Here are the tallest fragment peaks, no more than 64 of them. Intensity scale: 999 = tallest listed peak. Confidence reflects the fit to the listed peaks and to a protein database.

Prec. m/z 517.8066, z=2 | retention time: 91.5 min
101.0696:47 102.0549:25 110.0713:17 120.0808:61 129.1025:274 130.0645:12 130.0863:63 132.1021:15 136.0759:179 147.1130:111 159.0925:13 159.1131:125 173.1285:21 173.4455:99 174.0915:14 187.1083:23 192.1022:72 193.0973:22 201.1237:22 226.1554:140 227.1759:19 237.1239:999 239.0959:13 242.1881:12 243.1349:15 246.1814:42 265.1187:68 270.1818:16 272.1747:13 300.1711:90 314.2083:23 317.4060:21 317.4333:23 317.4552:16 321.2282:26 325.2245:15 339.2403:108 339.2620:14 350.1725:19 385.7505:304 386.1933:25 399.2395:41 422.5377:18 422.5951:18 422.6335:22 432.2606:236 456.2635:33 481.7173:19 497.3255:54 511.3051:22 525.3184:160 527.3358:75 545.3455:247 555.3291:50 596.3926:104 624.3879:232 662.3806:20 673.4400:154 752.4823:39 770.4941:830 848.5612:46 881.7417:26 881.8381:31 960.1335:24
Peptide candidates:
#1 TYPKIWVK [confident, 99%]
Mods: none
Precursor error: +2.5 ppm
Bonds covered: 6 of 7
Measured neutral mass: 1033.599 Da
Residues whose order the peaks leave open: T1-Y2
Labelled peaks: y1-18 at 129.10 | y1-17 at 130.09 | imm Y at 136.08 | y1 at 147.11 | imm W at 159.09 | int. PK at 226.16 | a2 at 237.12 | int. KI at 242.19 | y2 at 246.18 | b2 at 265.12 | int. IW-28 at 272.17 | int. IW at 300.17 | int. PKI at 339.24 | y6^2 at 385.75 | int. IWV at 399.24 | y3 at 432.26 | int. PKIW at 525.32 | y4-18 at 527.34 | y4 at 545.35 | int. PKIWV at 624.39 | y5 at 673.44 | y6 at 770.49

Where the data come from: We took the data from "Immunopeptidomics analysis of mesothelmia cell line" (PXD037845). The biological source of the sample is Homo sapiens. The peptides under study were measured in the absence of a protease digestion step. Instrument of acquisition: Orbitrap Fusion.